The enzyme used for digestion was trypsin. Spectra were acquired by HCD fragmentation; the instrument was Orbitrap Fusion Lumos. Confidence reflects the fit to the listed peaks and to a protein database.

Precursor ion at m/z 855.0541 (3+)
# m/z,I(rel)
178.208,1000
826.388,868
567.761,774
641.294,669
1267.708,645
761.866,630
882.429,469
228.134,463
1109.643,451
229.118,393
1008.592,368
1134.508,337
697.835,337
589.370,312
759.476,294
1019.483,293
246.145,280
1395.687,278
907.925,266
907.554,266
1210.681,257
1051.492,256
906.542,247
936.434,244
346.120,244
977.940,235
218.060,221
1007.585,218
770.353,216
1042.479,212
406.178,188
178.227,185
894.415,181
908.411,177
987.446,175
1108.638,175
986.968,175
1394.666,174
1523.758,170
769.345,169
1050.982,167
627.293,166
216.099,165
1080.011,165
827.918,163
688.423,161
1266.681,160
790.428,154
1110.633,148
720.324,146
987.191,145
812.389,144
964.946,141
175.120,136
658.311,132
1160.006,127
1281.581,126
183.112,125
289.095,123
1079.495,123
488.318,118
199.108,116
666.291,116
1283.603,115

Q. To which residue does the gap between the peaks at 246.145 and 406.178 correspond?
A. The peaks are 160.033 apart, matching cysteine (C) with carbamidomethylation with residue mass 160.031.

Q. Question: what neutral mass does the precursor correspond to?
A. Applying (m/z − 1.00728) × 3 yields 2562.140 Da.

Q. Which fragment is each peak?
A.
ion	m/z
GC(+57.02) internal	218.06
y2-H2O	228.13
y2-NH3	229.12
y2	246.15
C(+57.02)Q internal	289.10
QGC(+57.02) internal	346.12
y3	406.18
b10++	567.76
b12++	697.84
b13++	761.87
b7	769.35
b14++	826.39
b8	882.43
b15++	907.93
b16++	936.43
b17-H2O++	977.94
b17++	986.97
b9	1019.48
b18-NH3++	1042.48
b18++	1050.98
b18++ isotope	1051.49
b19++	1079.50
b10	1134.51
b11	1281.58
b12	1394.67

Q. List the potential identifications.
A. (-17.03)-QRAAC(+57.02)AQLHDFLQEYGTQGC(+57.02)QV - 0.99

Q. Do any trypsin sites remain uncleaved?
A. 1, located after R2.

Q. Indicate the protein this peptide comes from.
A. Complement C4-B preproprotein (C4B, H9YW54), residues 1723 to 1744; the same sequence is also encoded elsewhere (other genes: 1).

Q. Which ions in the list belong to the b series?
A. b7, b8, b9, b10, b11, b12, b13, b14, b15, b16, b17, b18 and b19.